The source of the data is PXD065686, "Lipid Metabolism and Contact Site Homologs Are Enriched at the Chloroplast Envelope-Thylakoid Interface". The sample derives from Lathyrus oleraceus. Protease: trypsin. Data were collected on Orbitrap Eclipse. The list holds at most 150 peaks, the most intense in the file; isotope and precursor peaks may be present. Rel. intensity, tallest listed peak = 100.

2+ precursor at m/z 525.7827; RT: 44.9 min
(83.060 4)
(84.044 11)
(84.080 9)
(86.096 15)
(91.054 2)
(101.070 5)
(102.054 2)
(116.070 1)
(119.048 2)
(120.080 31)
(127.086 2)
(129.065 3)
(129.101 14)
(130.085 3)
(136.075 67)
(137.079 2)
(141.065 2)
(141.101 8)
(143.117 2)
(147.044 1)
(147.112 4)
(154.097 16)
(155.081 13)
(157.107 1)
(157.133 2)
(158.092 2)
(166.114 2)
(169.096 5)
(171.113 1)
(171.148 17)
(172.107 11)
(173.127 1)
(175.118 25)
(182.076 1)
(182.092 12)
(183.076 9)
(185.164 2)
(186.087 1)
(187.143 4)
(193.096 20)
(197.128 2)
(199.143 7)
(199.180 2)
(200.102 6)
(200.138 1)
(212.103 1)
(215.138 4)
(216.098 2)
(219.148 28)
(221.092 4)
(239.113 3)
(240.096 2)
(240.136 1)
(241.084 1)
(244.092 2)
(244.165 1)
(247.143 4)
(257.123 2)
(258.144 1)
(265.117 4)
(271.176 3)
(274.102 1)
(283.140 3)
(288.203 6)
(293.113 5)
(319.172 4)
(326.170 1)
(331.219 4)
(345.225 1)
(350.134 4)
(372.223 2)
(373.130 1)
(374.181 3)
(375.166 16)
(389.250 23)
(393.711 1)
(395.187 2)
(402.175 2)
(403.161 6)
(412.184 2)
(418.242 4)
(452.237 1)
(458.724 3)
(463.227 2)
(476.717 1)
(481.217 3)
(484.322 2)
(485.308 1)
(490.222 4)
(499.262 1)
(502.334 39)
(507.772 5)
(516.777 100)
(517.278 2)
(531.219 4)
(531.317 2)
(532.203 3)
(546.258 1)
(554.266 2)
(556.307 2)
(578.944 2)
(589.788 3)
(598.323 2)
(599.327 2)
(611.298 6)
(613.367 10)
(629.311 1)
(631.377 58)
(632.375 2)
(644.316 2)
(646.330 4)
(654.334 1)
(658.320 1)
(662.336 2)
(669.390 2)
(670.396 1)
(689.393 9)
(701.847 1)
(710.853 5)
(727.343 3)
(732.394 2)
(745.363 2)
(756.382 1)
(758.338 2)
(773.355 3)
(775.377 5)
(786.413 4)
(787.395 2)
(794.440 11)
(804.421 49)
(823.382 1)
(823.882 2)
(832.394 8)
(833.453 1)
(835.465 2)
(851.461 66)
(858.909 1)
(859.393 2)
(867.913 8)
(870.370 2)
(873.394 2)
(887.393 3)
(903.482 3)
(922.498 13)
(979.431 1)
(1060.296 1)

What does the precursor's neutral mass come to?
The calculation (m/z − 1.00728) × 2 returns 1049.551 Da.

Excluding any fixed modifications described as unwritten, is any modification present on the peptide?
No modifications to list.

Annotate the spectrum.
175.118 y1; 288.203 y2; 389.250 y3; 502.334 y4; 631.377 y5; 794.440 y6; 851.461 y7; 922.498 y8; 200.102 b2; 257.123 b3; 157.107 y1-H2O; 158.092 y1-NH3; 271.176 y2-NH3; 372.223 y3-NH3; 484.322 y4-H2O; 485.308 y4-NH3; 613.367 y5-H2O; 833.453 y7-H2O; 182.092 b2-H2O; 183.076 b2-NH3; 239.113 b3-H2O; 240.096 b3-NH3; 402.175 b4-H2O; 403.161 b4-NH3; 531.219 b5-H2O; 532.203 b5-NH3; 101.070 a1; 172.107 a2; 516.777 prec-H2O++; 129.065 internal-AG; 187.143 internal-LT-CO; 193.096 internal-GY-CO; 197.128 internal-LT-H2O; 215.138 internal-LT; 221.092 internal-GY; 265.117 internal-YE-CO; 293.113 internal-YE; 350.134 internal-GYE; 84.044 imm. E-H2O; 86.096 imm. L/I; 102.054 imm. E; 136.075 imm. Y; 137.079 imm. Y isotope; 517.278 prec-H2O++ isotope; 632.375 y5 isotope

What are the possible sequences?
QAGYELTIR - high

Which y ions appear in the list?
y1, y2, y3, y4, y5, y6, y7 and y8.

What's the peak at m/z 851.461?
Peak at m/z 851.461, assigned y7: the last 7 residues (GYELTIR), charge 1+.